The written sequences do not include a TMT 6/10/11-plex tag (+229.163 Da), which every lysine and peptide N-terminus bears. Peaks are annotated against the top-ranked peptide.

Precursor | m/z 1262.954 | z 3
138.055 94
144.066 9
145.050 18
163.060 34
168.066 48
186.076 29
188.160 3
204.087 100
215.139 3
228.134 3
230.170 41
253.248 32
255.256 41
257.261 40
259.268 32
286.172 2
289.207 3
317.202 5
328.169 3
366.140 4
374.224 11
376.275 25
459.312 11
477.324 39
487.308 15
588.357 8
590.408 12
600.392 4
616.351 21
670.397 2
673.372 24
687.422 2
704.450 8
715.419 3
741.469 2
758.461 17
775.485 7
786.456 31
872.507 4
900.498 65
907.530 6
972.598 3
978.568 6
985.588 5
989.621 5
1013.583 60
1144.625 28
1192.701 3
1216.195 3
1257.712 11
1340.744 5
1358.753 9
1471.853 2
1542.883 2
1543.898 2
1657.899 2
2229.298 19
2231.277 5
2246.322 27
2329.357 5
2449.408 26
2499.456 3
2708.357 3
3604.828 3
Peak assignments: 376.275 (y1+ +K), 477.324 (y2+ +T), 590.408 (y3+ +I), 704.450 (y4+ +N), 775.485 (y5+ +A), 989.621 (y7+ +TL), 317.202 (b1+ +S), 374.224 (b2+ +G), 487.308 (b3+ +L), 616.351 (b4+ +E), 673.372 (b5+ +G), 786.456 (b6+ +L), 900.498 (b7+ +N), 1013.583 (b8+ +L), 1144.625 (b9+ +M), 1257.712 (b10+ +L), 1358.753 (b11+ +T), 1542.883 (b13+ +LA), 687.422 (y4-NH3+), 758.461 (y5-NH3+), 972.598 (y7-NH3+), 1340.744 (b11-H2O+), 289.207 (a1+), 459.312 (a3+), 588.357 (a4+), 872.507 (a7+), 985.588 (a8+), 138.055 (HexNAc fragment oxonium), 144.066 (HexNAc fragment oxonium), 168.066 (HexNAc-2H2O oxonium), 186.076 (HexNAc-H2O oxonium), 204.087 (HexNAc oxonium), 366.140 (HexHexNAc oxonium), 2246.322 (Y0+), 2449.408 (Y1+), 215.139 (int LT), 228.134 (int LN), 230.170 (whole tag), 1543.898 (b13+ isotope)
Possible identities:
1. SGLEGLNLMLTLAN[+1540.5285]ITK (prob. 90%)
Modifications: an N-glycan of composition HexNAc2Hex7 on N14 | Chemical formula: C152[13C]8H274N24[15N]2O74S | Theoretical neutral mass: 3785.8406 Da | Intensity explained: 75% | From protein: p54 protein (p54, O49927) | Residues: 317-333 | Organism: Pisum sativum | Precursor neutral mass: 3785.840 Da | Order taken from the database: none

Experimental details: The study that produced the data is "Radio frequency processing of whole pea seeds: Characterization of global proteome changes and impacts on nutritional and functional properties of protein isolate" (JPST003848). Sample organism: Lathyrus oleraceus subsp. oleraceus. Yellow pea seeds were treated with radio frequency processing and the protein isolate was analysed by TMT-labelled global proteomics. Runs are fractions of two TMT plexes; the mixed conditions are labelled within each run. The enzyme used for digestion was trypsin. Instrument | Q Exactive.